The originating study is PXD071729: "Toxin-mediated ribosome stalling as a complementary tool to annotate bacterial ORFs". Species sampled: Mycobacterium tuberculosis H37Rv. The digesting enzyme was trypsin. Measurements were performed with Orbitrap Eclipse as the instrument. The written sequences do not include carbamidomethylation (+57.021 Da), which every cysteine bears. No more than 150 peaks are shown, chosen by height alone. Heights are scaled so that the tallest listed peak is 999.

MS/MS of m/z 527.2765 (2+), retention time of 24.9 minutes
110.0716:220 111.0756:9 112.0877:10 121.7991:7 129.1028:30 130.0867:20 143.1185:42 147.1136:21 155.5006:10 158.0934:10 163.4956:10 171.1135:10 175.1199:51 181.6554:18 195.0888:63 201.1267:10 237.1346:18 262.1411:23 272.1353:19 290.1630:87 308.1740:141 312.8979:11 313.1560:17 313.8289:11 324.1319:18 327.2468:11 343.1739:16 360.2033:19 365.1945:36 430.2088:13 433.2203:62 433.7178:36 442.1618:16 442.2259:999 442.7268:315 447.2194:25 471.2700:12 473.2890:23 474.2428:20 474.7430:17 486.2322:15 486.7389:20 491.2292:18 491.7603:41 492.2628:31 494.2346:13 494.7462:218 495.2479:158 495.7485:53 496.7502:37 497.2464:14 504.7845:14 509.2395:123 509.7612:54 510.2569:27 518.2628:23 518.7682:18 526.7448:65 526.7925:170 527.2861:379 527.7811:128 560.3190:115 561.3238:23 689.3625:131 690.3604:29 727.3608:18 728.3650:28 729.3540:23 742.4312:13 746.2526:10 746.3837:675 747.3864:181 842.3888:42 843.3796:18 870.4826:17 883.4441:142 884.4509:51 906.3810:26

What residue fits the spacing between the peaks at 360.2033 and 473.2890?
That is a gap of 113.0857, so it matches leucine or isoleucine (L/I) (residue mass 113.0841).

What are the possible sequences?
AVHGESLANR
Estimated probability: 99%
Could also be: n/a

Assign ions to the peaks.
110.0716 imm(H); 111.0756 imm(H) isotope; 112.0877 imm(R-NH3); 143.1185 a2; 158.0934 y1-NH3; 171.1135 b2; 175.1199 y1; 195.0888 internal HG; 201.1267 internal SL; 237.1346 internal VH; 272.1353 y2-NH3; 290.1630 b3-H2O; 308.1740 b3; 324.1319 internal HGE; 343.1739 y3-NH3; 360.2033 y3; 365.1945 b4; 433.2203 y8-H2O++; 433.7178 y8-H2O++ isotope; 442.2259 y8++; 442.7268 y8++ isotope; 473.2890 y4; 491.7603 y9++; 492.2628 y9++ isotope; 494.2346 b5; 560.3190 y5; 561.3238 y5 isotope; 689.3625 y6; 690.3604 y6 isotope; 729.3540 y7-NH3; 746.3837 y7; 747.3864 y7 isotope; 883.4441 y8; 884.4509 y8 isotope

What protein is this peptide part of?
Possible transcriptional regulatory protein (Probably MarR-family) (Rv0042c, P71699), residues 151 to 160.

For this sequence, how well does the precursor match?
The error is +2.0 ppm relative to the theoretical m/z of 527.2754.